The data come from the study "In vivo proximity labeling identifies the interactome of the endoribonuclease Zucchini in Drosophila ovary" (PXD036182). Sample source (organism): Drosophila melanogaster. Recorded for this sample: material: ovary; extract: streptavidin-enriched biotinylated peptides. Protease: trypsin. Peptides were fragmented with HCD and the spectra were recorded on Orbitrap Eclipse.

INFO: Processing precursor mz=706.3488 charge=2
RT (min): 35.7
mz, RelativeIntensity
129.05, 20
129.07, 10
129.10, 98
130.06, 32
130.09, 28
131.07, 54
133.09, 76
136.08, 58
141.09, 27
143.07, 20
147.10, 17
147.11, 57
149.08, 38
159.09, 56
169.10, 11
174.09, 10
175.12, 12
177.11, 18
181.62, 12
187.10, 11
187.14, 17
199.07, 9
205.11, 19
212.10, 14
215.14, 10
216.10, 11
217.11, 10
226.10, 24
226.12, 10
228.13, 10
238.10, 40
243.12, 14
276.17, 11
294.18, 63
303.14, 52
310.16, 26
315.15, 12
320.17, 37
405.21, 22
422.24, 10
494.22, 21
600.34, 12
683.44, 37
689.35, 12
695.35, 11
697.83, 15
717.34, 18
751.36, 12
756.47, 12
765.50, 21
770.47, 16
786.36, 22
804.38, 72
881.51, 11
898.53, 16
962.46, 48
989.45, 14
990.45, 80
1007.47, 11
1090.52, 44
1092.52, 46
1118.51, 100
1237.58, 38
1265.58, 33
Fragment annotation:
y1 +K 147.11
y2 +F 294.18
y3 +Q 422.24
y5 +SW 695.35
y8 +PNW 1092.52
b2 +YR 320.17
b5 +PNW 717.34
b6 +S 804.38
b7 +W 990.45
b8 +Q 1118.51
b9 +F 1265.58
y1-H2O 129.10
y1-NH3 130.09
y2-H2O 276.17
y3-NH3 405.21
b2-NH3 303.14
b6-H2O 786.36
a5 689.35
a7 962.46
a8 1090.52
a9 1237.58
parent-NH3^2+ 697.83
internal PN 212.10
internal WQ 315.15
imm(Y) 136.08
imm(W) 159.09
Peptide matches:
  YRPNWSWQFK (very high)
Molecular formula: C69H90N18O15 | Theoretical neutral mass: 1410.6833 Da | Precursor mass error: -0.2 ppm | Share of listed intensity explained: 58% | From protein: Glutamine-dependent NAD(+) synthetase (Nadsyn, Q9VYA0) | Protein positions: 677-686